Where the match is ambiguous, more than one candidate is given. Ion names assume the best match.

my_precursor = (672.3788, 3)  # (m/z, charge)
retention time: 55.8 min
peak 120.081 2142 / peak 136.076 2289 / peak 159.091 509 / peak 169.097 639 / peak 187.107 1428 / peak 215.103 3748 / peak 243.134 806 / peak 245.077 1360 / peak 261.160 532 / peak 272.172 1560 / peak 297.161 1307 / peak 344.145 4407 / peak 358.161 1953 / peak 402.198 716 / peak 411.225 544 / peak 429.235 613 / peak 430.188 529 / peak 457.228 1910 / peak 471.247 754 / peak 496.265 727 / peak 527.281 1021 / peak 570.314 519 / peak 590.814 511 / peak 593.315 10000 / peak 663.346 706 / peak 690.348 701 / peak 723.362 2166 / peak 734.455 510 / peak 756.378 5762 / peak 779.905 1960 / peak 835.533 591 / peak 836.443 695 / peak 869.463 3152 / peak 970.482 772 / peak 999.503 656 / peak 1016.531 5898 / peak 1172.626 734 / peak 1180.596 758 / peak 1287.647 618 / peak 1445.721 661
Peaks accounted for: y5+ at 527.28, y11++ at 590.81, b7+ at 734.46, y9+ at 970.48
Peptide: HVLLTGLTPLNESIPDAPK (0.60)
Precursor neutral mass: 2014.115 Da
Likely also present: VDELLGTDGVFLYPSHPR, charge 3, m/z 672.35; its peaks: b2+ at 215.10, y2+ at 272.17, b3+ at 344.15, b4+ at 457.23, y4+ at 496.27, b5+ at 570.31, y5+ at 593.32, y6+ at 756.38, y7+ at 869.46, b10+ at 999.50, y8+ at 1016.53, y10+ at 1172.63, y11+ at 1287.65, y13+ at 1445.72

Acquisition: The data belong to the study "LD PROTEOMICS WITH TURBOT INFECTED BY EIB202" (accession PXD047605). Biological source: Scophthalmus maximus. Sample conditions: material: liver lipid droplets; time: 48 hours post-injection; treatment: PBS injection (control). Digestion enzyme: trypsin. Fragmentation was carried out by HCD, with Q Exactive HF as the instrument.